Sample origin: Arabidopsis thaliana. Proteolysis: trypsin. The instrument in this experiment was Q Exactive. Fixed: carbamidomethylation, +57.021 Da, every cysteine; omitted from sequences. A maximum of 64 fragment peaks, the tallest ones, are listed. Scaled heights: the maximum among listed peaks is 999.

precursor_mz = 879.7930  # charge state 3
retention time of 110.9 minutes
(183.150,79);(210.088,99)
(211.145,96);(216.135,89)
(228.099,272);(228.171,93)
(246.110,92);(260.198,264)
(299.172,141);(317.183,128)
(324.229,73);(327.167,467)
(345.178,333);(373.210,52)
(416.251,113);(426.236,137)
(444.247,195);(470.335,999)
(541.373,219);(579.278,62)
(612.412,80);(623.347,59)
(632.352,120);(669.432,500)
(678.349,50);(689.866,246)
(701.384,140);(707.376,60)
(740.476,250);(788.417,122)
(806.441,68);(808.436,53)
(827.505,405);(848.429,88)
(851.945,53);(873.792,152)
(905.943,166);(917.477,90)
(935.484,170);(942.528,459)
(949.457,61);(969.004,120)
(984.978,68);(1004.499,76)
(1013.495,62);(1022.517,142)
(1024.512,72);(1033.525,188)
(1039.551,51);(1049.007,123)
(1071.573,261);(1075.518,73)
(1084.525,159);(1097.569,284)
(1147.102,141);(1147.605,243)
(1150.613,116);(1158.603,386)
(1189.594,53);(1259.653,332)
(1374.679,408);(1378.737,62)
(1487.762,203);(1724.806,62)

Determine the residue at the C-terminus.
Lysine, written K.

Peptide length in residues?
Length: 26 residues.

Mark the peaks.
| m/z | ion |
|---|---|
| 183.150 | PL-CO internal |
| 211.145 | PL internal |
| 216.135 | SK internal |
| 228.099 | b3-H2O |
| 228.171 | VK internal |
| 246.110 | b3 |
| 260.198 | y2 |
| 317.183 | a4 |
| 324.229 | PLL internal |
| 327.167 | b4-H2O |
| 345.178 | b4 |
| 373.210 | SSVV internal |
| 416.251 | a5 |
| 426.236 | b5-H2O |
| 444.247 | b5 |
| 470.335 | y4 |
| 541.373 | y5 |
| 612.412 | y6 |
| 623.347 | b12-H2O²⁺ |
| 632.352 | b12²⁺ |
| 669.432 | y7 |
| 689.866 | b13²⁺ |
| 701.384 | b7 |
| 740.476 | y8 |
| 788.417 | b8 |
| 808.436 | y16²⁺ |
| 827.505 | y9 |
| 848.429 | b16²⁺ |
| 851.945 | y17²⁺ |
| 873.792 | precursor-H2O³⁺ |
| 905.943 | b17²⁺ |
| 917.477 | b9-H2O |
| 935.484 | b9 |
| 942.528 | y10 |
| 949.457 | b18²⁺ |
| 969.004 | y19²⁺ |
| 984.978 | b19²⁺ |
| 1004.499 | b10-H2O |
| 1013.495 | b20²⁺ |
| 1022.517 | b10 |
| 1024.512 | y20-H2O²⁺ |
| 1033.525 | y20²⁺ |
| 1049.007 | b21²⁺ |
| 1071.573 | y11 |
| 1075.518 | b22-H2O²⁺ |
| 1084.525 | b22²⁺ |
| 1097.569 | y21²⁺ |
| 1147.102 | y22²⁺ |
| 1147.605 | y22²⁺ iso1 |
| 1150.613 | b11 |
| 1158.603 | y12 |
| 1189.594 | b24²⁺ |
| 1259.653 | y13 |
| 1374.679 | y14 |
| 1378.737 | b13 |
| 1487.762 | y15 |

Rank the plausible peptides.
ASSVVKESFSKLDTSEDSAGAAPLLK - 99%

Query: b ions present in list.
b3, b4, b5, b7, b8, b9, b10, b11, b12, b13, b16, b17, b18, b19, b20, b21, b22 and b24.

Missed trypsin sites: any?
2, located after K6 and K11.

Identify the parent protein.
GrpE protein homolog 2, mitochondrial (Mge2, Q8LB47), residues 212 to 237; number of other genes with the same peptide: 2.

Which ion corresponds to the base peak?
That peak, m/z 470.335, is y4: the last 4 residues (PLLK), charge 1+.